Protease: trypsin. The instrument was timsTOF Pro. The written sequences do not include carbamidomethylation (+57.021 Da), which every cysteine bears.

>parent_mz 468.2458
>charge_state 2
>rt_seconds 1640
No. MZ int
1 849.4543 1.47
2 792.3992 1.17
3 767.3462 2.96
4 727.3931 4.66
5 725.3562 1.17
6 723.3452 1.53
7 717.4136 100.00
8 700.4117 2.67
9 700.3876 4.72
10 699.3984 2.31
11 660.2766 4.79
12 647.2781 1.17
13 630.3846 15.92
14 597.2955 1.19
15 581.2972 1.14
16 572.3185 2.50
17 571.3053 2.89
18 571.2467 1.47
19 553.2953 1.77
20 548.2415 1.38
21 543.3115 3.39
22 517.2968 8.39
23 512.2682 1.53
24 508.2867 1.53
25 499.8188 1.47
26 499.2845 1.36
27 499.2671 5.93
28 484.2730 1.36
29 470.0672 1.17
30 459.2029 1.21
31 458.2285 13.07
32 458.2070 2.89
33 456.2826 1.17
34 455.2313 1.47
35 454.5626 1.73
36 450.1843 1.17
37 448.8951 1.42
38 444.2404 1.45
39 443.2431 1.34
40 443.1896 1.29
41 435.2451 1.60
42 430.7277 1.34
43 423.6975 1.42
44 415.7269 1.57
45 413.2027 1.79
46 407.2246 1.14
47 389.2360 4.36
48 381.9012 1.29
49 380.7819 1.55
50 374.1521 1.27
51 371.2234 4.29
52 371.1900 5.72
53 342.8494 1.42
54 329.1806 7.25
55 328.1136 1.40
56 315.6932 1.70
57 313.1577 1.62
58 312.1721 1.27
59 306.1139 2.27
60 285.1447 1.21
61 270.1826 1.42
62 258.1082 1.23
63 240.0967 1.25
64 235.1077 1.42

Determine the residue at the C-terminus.
That is lysine (K).

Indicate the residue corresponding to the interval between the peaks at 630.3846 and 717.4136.
Subtraction gives 87.0290, which matches the residue mass of serine (S) (87.0320).

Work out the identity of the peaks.
717.4136 y6, 630.3846 y5, 517.2968 y4, 329.1806 int. SLQ, 371.1900 int. LQE, 700.3876 y6-NH3, 389.2360 y3, 371.2234 y3-H2O, 699.3984 y6-H2O, 306.1139 b3, 315.6932 y5²⁺, 415.7269 y7-H2O²⁺, 484.2730 int. LQEL, 499.2845 y4-H2O, 240.0967 int. QE-H2O, 258.1082 int. QE

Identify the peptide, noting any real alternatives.
SMSLQELK
Confidence in the match: 0.98